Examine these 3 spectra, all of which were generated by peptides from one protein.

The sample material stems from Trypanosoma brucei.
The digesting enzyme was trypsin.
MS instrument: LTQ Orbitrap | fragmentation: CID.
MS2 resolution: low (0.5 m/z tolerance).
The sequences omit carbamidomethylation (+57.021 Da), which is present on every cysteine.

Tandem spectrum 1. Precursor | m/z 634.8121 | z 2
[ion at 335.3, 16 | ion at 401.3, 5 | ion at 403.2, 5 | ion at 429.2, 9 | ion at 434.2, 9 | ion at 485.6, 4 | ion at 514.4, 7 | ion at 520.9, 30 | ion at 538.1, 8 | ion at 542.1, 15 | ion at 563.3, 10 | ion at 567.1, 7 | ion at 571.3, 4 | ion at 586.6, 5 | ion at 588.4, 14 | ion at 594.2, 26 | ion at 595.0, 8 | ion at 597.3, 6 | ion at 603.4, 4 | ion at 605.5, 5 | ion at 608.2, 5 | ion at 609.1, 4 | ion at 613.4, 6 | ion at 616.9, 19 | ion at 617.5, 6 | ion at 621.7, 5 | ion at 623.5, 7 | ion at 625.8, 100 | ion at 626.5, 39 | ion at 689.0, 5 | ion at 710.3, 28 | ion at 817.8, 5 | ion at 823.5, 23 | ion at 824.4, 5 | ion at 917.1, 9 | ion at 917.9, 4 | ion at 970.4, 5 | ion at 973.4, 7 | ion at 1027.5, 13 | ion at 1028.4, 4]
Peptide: QLGFLM[Oxidation]EVCR, confident, 99%
What each peak is: 335.3 = y2, 434.2 = y3, 563.3 = y4, 710.3 = y5, 823.5 = y6, 970.4 = y7, 1027.5 = y8, 514.4 = y8^2, 429.2 = b4-NH3, 625.8 = prec-H2O^2, 824.4 = y6 isotope, 1028.4 = y8 isotope

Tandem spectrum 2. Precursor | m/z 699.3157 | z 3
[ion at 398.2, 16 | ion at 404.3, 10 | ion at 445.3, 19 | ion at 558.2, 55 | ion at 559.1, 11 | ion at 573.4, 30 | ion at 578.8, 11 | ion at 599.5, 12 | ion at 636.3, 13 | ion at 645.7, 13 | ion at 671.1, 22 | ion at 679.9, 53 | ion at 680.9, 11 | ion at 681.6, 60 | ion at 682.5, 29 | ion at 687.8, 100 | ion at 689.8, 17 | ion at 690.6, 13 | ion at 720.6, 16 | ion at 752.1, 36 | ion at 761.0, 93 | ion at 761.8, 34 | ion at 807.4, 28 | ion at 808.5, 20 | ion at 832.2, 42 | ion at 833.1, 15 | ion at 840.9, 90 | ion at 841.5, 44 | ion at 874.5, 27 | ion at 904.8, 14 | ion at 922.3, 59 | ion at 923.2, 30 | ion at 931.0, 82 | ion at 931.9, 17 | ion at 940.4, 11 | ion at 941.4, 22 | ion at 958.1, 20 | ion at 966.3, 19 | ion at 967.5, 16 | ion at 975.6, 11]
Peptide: ESAQCPKEDEDSFQNIAK, confident, 99%
What each peak is: 445.3 = y4, 573.4 = y5, 720.6 = y6, 807.4 = y7, 404.3 = y7^2, 922.3 = y8, 761.0 = y13^2, 840.9 = y14^2, 904.8 = y15^2, 645.7 = b11^2, 975.6 = b17^2, 398.2 = b4-H2O, 558.2 = b5-H2O, 578.8 = b10-H2O^2, 636.3 = b11-H2O^2, 679.9 = b12-H2O^2, 874.5 = b15-H2O^2, 931.0 = b16-H2O^2, 940.4 = y16^2 or b16^2, 923.2 = y8 isotope

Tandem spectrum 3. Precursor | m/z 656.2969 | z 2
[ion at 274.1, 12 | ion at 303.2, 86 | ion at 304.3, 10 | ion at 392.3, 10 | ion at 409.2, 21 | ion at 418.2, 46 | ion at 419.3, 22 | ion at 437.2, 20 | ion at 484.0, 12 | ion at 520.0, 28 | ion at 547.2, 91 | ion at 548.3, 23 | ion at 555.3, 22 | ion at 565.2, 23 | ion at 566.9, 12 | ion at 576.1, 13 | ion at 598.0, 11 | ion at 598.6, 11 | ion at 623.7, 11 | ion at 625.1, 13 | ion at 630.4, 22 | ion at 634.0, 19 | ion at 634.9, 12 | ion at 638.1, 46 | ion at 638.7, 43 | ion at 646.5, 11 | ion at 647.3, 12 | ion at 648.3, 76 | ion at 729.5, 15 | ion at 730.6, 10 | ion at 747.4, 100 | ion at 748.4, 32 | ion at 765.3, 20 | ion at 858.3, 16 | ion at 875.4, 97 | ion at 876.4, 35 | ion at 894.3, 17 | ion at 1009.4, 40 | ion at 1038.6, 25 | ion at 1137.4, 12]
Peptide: SDAYQVTEDQR, confident, 99%
What each peak is: 303.2 = y2, 418.2 = y3, 547.2 = y4, 648.3 = y5, 747.4 = y6, 875.4 = y7, 1038.6 = y8, 520.0 = y8^2, 555.3 = y9^2, 274.1 = b3, 437.2 = b4, 565.2 = b5, 765.3 = b7, 894.3 = b8, 1009.4 = b9, 1137.4 = b10, 409.2 = a4, 548.3 = y4 isotope, 748.4 = y6 isotope, 876.4 = y7 isotope

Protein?
UTP--glucose-1-phosphate uridylyltransferase (Tb10.389.0330, Q388T4).

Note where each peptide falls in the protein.
QLGFLMEVCR (240-249), ESAQCPKEDEDSFQNIAK (281-298), SDAYQVTEDQR (387-397).

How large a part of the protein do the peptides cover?
The sequence coverage is 39 of 485 residues, equal to 8%.